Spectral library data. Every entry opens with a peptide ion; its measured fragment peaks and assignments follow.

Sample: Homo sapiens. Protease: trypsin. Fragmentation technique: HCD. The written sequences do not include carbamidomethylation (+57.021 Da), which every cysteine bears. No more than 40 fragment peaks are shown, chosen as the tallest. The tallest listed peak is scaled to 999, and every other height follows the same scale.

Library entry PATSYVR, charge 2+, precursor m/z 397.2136
56.050 62
70.066 999 imm. P
72.082 644 imm. V
84.045 238
84.082 259
86.097 298
88.040 70
102.056 261
104.054 122
107.050 40
110.072 126
129.103 181
130.050 46
130.087 77
136.076 84 imm. Y
141.066 43
141.103 301 a2
147.045 274
147.113 147
158.092 61 y1-NH3
159.077 163
169.098 184 b2
175.119 236 y1
183.114 79
187.071 85
201.124 80
218.151 81
232.141 272
288.204 92
330.142 44
347.168 175
388.210 46 p-H2O++
403.232 44
422.215 72
513.151 47
524.286 57 y4
541.275 43
625.332 178 y5
678.357 46 y6-H2O
696.370 150 y6
Confidence in the match: probable, 95%